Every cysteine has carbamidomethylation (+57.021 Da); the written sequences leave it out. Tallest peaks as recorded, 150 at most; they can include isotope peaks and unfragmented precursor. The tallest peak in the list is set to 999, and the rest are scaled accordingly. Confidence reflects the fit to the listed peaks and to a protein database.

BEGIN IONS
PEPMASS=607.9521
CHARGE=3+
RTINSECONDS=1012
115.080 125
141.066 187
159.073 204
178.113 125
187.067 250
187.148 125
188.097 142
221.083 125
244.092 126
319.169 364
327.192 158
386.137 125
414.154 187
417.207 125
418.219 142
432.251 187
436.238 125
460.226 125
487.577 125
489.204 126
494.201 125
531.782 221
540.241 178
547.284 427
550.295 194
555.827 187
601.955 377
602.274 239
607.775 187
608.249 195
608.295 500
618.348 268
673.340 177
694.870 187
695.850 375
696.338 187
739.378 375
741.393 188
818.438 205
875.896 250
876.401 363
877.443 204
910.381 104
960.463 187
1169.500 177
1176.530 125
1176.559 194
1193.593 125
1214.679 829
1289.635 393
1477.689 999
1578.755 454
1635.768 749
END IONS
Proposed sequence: ADGTSTLDGKEEADISGR
Probability: 0.99
Modified residues: none
Calculated mass: 1820.8388 Da
Cleavages seen: 11 of 17
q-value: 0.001
Neutral mass: 1820.834 Da
Identified fragments:
y3 319.169
y4 432.251
y5 547.284
y8 876.401
y11 1176.559
y12 1289.635
y13^2+ 695.850
y14 1477.689
y14^2+ 739.378
y15 1578.755
y16 1635.768
y17^2+ 875.896
b2 187.067
b3 244.092
b5-H2O 414.154
a2 159.073
precursor-H2O^3+ 601.955
precursor-NH3^3+ 602.274

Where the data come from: The sample analysed here came from Opisthorchis viverrini. Vesicles from adult fluke culture medium purified by ultracentrifugation and an iodixanol gradient; trypsin shaving, sonication cargo release, Triton/SDS membrane solubilisation; in-gel digestion (5 slices); Eksigent nanoLC C18, TripleTOF 6600, positive mode, information-dependent acquisition. Conditions of this sample: material: 120k extracellular vesicles from adult worm excretory/secretory products; medium: RPMI 1640 with 1% glucose; extract: intravesicular cargo proteins (sonication release); fraction: gel slice 1. The sample was digested using trypsin. Data acquired on TripleTOF 6600.